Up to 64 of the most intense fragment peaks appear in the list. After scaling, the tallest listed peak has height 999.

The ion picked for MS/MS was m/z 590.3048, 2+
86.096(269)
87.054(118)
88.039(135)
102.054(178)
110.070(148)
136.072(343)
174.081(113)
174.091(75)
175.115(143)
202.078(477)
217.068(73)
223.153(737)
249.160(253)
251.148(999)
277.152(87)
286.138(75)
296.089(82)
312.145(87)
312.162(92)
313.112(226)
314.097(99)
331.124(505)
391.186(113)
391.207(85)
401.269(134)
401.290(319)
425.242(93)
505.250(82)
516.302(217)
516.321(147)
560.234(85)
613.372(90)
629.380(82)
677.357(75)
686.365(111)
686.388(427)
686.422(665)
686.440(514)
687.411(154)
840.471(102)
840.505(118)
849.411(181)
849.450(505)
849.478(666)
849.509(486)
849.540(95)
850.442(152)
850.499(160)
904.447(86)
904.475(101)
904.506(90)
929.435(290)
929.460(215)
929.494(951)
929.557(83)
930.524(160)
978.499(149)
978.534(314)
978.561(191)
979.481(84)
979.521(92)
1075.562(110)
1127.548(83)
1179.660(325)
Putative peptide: NSEYGLDILR - almost certain
Elemental formula: C51H82N14O18; Error: +1.6 ppm; Explained intensity: 32%; Bonds covered: 7 of 9; Protein's organism: Limosilactobacillus reuteri; Measured neutral mass: 1178.595 Da
Matched peaks:
86.096(269) [imm L/I]
87.054(118) [a1]
88.039(135) [imm D]
102.054(178) [imm E]
110.070(148) [?]
136.072(343) [?]
174.081(113) [?]
174.091(75) [a2]
175.115(143) [y1]
202.078(477) [b2]
217.068(73) [?]
223.153(737) [?]
249.160(253) [?]
251.148(999) [?]
277.152(87) [?]
286.138(75) [int(GLD)]
296.089(82) [?]
312.145(87) [?]
312.162(92) [?]
313.112(226) [b3-H2O]
314.097(99) [b3-NH3]
331.124(505) [b3]
391.186(113) [?]
391.207(85) [?]
401.269(134) [?]
401.290(319) [y3]
425.242(93) [y7++]
505.250(82) [?]
516.302(217) [?]
516.321(147) [y4]
560.234(85) [?]
613.372(90) [?]
629.380(82) [y5]
677.357(75) [?]
686.365(111) [?]
686.388(427) [?]
686.422(665) [y6]
686.440(514) [?]
687.411(154) [?]
840.471(102) [?]
840.505(118) [?]
849.411(181) [?]
849.450(505) [?]
849.478(666) [y7]
849.509(486) [?]
849.540(95) [?]
850.442(152) [?]
850.499(160) [?]
904.447(86) [?]
904.475(101) [?]
904.506(90) [?]
929.435(290) [?]
929.460(215) [?]
929.494(951) [?]
929.557(83) [?]
930.524(160) [?]
978.499(149) [?]
978.534(314) [y8]
978.561(191) [?]
979.481(84) [?]
979.521(92) [y8 M+1]
1075.562(110) [?]
1127.548(83) [?]
1179.660(325) [?]

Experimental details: Conditions of this sample: organism: Lactobacillus reuteri; strain: ATCC 23272; material: cell pellet; time: 60 h growth; medium: MRS broth, anaerobic. Proteolytic enzyme: trypsin. Spectra were acquired on TripleTOF 5600.